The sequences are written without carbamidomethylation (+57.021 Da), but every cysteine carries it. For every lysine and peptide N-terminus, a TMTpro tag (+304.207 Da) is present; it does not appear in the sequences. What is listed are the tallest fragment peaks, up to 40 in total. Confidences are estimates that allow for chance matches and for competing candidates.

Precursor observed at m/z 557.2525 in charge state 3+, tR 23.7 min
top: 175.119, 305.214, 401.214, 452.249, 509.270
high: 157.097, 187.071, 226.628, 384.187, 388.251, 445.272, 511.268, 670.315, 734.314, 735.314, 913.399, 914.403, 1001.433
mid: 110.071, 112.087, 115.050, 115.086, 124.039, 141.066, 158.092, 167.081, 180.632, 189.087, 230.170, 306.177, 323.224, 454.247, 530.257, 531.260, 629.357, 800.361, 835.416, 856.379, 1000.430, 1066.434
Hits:
#1 M(ox)GPSGGEGM(ox)EPER	99%
Mods: oxidation on M1 and oxidation on M9
Elemental formula: C60[13C]7H109N17[15N]2O26S2
Monoisotopic mass: 1668.7408 Da
Error: -3.1 ppm
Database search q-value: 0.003
Protein: LIM and SH3 domain protein 1 (LASP1, Q14847)
Location: 131-143
Measured neutral mass: 1668.736 Da
Order not shown by the fragments: P3-E7, G8-M9, P11-E12
Marked peaks: 175.119 y1, 401.214 y3, 530.257 y4, 734.314 y6, 452.249 b1, 509.270 b2, 158.092 y1-NH3, 384.187 y3-NH3, 670.315 y6-CH4SO, 856.379 y8-CH4SO, 913.399 y9-CH4SO, 1000.430 y10-CH4SO, 445.272 b2-CH4SO, 629.357 b4-CH4SO, 112.087 imm R-NH3, 305.214 cleaved tag, 914.403 y9-CH4SO 13C

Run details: This one is from Homo sapiens. Enzyme: trypsin. Fragmentation was carried out by HCD, with Orbitrap Exploris 480 as the instrument.